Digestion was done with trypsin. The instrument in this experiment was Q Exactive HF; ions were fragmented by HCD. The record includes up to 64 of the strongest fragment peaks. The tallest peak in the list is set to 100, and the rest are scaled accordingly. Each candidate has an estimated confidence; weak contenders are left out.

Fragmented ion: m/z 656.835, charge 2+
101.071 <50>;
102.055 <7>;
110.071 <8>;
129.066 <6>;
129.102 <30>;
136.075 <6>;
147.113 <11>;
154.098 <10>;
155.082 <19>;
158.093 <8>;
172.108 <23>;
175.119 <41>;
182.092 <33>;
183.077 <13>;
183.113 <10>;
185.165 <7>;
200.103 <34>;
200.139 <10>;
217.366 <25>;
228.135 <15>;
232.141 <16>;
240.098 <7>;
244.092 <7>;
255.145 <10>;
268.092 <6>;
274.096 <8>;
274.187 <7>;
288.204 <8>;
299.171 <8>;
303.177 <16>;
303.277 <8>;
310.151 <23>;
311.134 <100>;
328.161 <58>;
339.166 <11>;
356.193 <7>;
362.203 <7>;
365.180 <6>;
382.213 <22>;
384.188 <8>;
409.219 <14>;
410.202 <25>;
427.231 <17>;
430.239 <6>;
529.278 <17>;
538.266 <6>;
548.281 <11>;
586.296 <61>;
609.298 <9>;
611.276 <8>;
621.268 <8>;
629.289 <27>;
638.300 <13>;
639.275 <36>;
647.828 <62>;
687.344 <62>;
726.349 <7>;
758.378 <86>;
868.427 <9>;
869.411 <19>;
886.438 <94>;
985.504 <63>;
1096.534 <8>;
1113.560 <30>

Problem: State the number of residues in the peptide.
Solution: 13 residues.

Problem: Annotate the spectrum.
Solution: y1 at 175.119; y2 at 232.141; y3 at 303.177; y5 at 529.278; y6 at 586.296; y7 at 687.344; y8 at 758.378; y9 at 886.438; y10 at 985.504; y11 at 1113.560; b2 at 200.103; b3 at 328.161; b4 at 427.231; y1-NH3 at 158.093; y9-H2O at 868.427; y9-NH3 at 869.411; y11-NH3 at 1096.534; y11-H2O^2 at 548.281; b2-H2O at 182.092; b2-NH3 at 183.077; b3-H2O at 310.151; b3-NH3 at 311.134; b4-H2O at 409.219; b4-NH3 at 410.202; b5-NH3 at 538.266; b6-NH3 at 609.298; a1 at 101.071; a2 at 172.108; precursor-H2O^2 at 647.828; int. AG at 129.066; int. GP at 155.082; int. QV-CO at 200.139; int. QV at 228.135; int. AQV at 299.171; int. QVQ at 356.193; E immonium at 102.055

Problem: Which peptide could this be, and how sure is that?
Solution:
  QAQVQATGPEAGR | 0.99

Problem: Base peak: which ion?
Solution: m/z 311.134 is assigned as b3-NH3, that is, the first 3 residues (QAQ), charge 1+ after loss of ammonia.

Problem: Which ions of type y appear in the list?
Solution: y1, y2, y3, y5, y6, y7, y8, y9, y10 and y11.